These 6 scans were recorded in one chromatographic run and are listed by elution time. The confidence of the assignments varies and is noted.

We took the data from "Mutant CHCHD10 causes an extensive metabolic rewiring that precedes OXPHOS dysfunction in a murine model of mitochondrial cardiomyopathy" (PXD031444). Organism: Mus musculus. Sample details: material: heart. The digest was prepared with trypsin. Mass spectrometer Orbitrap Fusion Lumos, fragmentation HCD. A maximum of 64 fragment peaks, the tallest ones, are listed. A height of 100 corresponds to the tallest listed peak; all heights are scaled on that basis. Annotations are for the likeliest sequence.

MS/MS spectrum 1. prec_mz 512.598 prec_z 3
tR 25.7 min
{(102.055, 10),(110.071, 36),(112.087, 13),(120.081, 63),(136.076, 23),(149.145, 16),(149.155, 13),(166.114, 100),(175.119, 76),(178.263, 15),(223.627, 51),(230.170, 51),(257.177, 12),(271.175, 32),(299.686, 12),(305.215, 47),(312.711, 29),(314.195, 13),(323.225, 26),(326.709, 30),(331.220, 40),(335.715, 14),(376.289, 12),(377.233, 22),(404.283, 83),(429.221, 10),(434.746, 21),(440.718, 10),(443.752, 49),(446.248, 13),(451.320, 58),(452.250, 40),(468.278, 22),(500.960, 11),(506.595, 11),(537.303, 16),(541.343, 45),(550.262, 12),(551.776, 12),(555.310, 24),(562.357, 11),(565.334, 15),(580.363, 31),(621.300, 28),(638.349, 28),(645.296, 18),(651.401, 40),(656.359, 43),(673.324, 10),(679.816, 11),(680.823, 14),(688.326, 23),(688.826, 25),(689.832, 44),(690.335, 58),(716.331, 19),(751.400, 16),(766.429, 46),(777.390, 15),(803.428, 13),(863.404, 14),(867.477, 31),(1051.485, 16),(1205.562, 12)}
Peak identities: 166.11 [y2++], 175.12 [y1], 120.08 [F immonium], 223.63 [y3++], 305.22 [tag ion], 656.36 [b3], 331.22 [y2], 638.35 [b3-H2O], 555.31 [b2], 136.08 [Y immonium], 468.28 [b1], 716.33 [y6-NH3], 645.30 [y5-NH3], 537.30 [b2-H2O], 1051.49 [y9-NH3], 863.40 [y7-NH3], 314.20 [y2-NH3], 112.09 [R-NH3 immonium], 803.43 [b4], 446.25 [y3], 1205.56 [b8], 506.60 [precursor-H2O+++], 440.72 [y7++], 429.22 [y3-NH3]
Sequence: [+304.2071]-YSTFATDDRR
Certainty: secure
PTMs: a TMTpro tag on the N-terminus | Neutral mass: 1534.772 Da | Cleavage: one end was not made by the enzyme

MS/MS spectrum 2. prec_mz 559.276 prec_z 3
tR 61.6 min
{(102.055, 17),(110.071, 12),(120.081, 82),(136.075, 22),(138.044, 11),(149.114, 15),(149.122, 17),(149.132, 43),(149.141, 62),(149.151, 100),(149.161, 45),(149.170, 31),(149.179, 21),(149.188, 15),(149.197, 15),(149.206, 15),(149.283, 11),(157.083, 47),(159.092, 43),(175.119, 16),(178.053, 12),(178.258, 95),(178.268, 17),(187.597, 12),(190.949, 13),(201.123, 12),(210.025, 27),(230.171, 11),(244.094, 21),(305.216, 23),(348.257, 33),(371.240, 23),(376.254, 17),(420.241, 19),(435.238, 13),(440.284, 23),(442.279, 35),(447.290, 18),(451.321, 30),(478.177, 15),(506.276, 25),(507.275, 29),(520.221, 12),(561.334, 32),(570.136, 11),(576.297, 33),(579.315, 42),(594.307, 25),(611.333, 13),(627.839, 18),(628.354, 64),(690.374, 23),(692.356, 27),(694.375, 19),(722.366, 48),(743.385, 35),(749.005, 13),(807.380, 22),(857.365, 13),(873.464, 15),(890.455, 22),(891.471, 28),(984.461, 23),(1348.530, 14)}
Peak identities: 120.08 [F immonium], 628.35 [y5-CH4SO], 722.37 [b4], 159.09 [W immonium], 442.28 [y4-CH4SO], 743.39 [y6-CH4SO], 576.30 [b3-H2O], 507.28 [b2], 692.36 [y5], 506.28 [y4], 594.31 [b3], 305.22 [tag ion], 371.24 [y3-CH4SO], 984.46 [b6], 890.46 [y7-CH4SO], 807.38 [y6], 420.24 [b1], 175.12 [y1], 435.24 [y3], 520.22 [internal FDWA]
Sequence: [+304.2071]-N[+0.9840]SSQFDWALM[+15.9949]R
Certainty: secure
PTMs: a TMTpro tag on the N-terminus, deamidation on N1 and oxidation on M10 | Neutral mass: 1674.806 Da

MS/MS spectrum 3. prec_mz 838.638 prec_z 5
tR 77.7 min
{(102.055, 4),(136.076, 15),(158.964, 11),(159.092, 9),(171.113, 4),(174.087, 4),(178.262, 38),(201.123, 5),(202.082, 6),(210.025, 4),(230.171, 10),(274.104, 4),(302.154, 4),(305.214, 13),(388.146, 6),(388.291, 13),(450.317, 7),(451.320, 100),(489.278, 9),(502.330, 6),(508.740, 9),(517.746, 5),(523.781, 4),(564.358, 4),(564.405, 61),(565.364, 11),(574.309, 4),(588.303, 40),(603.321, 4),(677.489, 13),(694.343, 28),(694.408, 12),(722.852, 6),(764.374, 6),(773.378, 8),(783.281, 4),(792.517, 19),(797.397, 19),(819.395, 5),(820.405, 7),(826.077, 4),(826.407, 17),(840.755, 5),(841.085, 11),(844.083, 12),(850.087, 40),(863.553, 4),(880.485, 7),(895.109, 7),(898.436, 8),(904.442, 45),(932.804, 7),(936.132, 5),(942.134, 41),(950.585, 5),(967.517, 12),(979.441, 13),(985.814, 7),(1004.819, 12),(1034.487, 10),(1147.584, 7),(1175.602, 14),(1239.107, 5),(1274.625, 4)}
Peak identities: 451.32 [y1], 564.41 [y2], 904.44 [b19+++], 942.13 [b20+++], 850.09 [b18+++], 588.30 [b7++], 694.34 [b9++], 792.52 [y4], 797.40 [b16+++], 826.41 [b17+++], 136.08 [Y immonium], 1175.60 [b7], 979.44 [b15++], 305.21 [tag ion], 677.49 [y3], 1004.82 [b22+++], 773.38 [b11++], 985.81 [b21+++], 764.37 [b11-H2O++], 722.85 [b10++], 202.08 [internal NS], 388.15 [internal NSAD], 950.59 [y6], 1239.11 [b17++], 171.11 [internal GL], 523.78 [b6++], 1274.63 [b18++], 174.09 [internal NS-CO], 863.55 [y5], 274.10 [internal DGT], 102.06 [E immonium], 302.15 [internal LMG]
Sequence: [+304.2071]-QREEQAEPDGTED[-18.0106]ADK[+304.2071]SAYLMGLNSADLLK[+304.2071]
Certainty: outside chance
Alternative assignments: [+304.2071]-QREEQAEPDGTEDAD[-18.0106]K[+304.2071]SAYLMGLNSADLLK[+304.2071] - outside chance; [+304.2071]-QREEQAEPDGTE[-18.0106]DADK[+304.2071]SAYLMGLNSADLLK[+304.2071] - outside chance; [+304.2071]-QREEQAEPDGT[-18.0106]EDADK[+304.2071]SAYLMGLNSADLLK[+304.2071] - outside chance
Same sequence; the site is what is uncertain.
Neutral mass: 4188.154 Da

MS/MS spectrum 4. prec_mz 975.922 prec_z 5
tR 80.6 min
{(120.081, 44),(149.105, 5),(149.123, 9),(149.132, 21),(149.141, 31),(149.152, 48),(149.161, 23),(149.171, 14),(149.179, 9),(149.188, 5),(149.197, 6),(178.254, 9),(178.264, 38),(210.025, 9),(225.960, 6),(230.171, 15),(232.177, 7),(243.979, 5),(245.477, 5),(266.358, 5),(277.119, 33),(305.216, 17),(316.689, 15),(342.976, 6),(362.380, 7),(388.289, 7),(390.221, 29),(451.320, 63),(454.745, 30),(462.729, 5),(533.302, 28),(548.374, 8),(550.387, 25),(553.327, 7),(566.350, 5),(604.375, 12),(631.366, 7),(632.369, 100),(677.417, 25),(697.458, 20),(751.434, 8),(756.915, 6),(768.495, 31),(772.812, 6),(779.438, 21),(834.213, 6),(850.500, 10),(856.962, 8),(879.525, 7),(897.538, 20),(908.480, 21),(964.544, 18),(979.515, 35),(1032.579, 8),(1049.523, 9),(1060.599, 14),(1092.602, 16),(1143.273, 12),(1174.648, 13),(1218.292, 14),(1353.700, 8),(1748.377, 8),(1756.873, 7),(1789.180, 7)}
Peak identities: 632.37 [b4], 451.32 [y1], 120.08 [F immonium], 979.52 [b7], 533.30 [b3], 677.42 [y3], 908.48 [b6], 779.44 [b5], 305.22 [tag ion], 1092.60 [b8], 604.38 [a4], 1032.58 [y18+++]
Sequence: [+304.2071]-GGNVFEALIQDDSEEEEEEEENRVLK[+304.2071]PAK[+304.2071]PEK[+304.2071] selected as M+1
Certainty: probable
PTMs: a TMTpro tag on the N-terminus, a TMTpro tag on K26, a TMTpro tag on K29 and a TMTpro tag on K32 | Neutral mass: 4874.574 Da (M+1 peak)

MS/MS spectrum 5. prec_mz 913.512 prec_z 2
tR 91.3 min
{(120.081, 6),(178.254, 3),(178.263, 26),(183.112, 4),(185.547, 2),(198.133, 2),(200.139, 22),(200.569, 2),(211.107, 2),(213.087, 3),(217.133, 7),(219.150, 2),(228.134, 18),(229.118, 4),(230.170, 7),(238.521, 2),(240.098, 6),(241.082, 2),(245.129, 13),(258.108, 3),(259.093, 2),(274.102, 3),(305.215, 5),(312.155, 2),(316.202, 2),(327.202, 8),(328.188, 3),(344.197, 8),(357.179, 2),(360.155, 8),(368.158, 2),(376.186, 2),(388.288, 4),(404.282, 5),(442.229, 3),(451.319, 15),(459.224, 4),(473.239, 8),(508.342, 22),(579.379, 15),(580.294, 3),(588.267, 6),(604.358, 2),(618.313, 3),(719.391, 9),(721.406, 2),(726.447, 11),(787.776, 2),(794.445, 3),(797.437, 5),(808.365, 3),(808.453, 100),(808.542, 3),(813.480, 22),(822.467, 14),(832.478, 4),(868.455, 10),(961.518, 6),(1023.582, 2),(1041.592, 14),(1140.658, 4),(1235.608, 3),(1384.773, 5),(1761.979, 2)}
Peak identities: 813.48 [y5], 508.34 [y2], 200.14 [a2], 228.13 [b2], 451.32 [y1], 579.38 [y3], 1041.59 [y7], 726.45 [y4], 327.20 [b3], 473.24 [internal PFVE], 344.20 [internal PFV], 360.16 [internal DPF], 120.08 [F immonium], 1384.77 [y10], 305.22 [tag ion], 459.22 [internal VDPF], 1140.66 [y8], 442.23 [b4], 328.19 [internal LVD], 211.11 [b2-NH3], 1023.58 [y7-H2O], 312.16 [internal VDP], 376.19 [internal FVE]
Sequence: NLVDPFVEVSFAGK[+304.2071]
Certainty: probable
PTMs: a TMTpro tag on K14 | Neutral mass: 1825.009 Da

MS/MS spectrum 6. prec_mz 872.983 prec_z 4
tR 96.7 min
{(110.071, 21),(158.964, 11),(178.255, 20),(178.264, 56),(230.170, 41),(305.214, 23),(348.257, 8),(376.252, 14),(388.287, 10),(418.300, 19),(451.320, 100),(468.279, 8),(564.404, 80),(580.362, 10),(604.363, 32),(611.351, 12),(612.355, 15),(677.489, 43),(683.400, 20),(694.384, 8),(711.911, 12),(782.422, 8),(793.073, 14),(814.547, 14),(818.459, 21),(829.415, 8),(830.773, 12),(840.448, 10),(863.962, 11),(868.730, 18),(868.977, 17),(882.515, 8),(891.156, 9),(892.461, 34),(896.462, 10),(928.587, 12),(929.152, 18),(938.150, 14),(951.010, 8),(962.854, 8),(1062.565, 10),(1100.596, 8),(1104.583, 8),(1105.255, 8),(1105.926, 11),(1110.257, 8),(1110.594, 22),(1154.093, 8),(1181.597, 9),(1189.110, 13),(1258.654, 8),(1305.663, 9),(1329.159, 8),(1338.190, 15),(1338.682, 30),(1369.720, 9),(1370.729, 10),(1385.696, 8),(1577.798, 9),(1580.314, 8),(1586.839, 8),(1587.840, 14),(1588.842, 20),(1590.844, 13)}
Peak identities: 451.32 [y1], 564.40 [y2], 677.49 [y3], 604.36 [b3], 1338.68 [b19++ iso1], 305.21 [tag ion], 110.07 [H immonium], 818.46 [b5], 683.40 [b7++], 418.30 [b1], 868.73 [precursor-NH3++++], 868.98 [precursor-NH3++++ iso1], 1338.19 [b19++], 814.55 [y4], 938.15 [b20+++], 1189.11 [b16++], 711.91 [b8++], 928.59 [y5], 1062.57 [y16++], 891.16 [y18+++], 951.01 [b12++], 882.52 [b11++]
Sequence: [+304.2071]-LADVDK[+304.2071]DGLLDDEEFALANHLIK[+304.2071] + a sodium ion in place of a proton (+21.982 Da) (site open)
Certainty: probable
Neutral mass: 3487.903 Da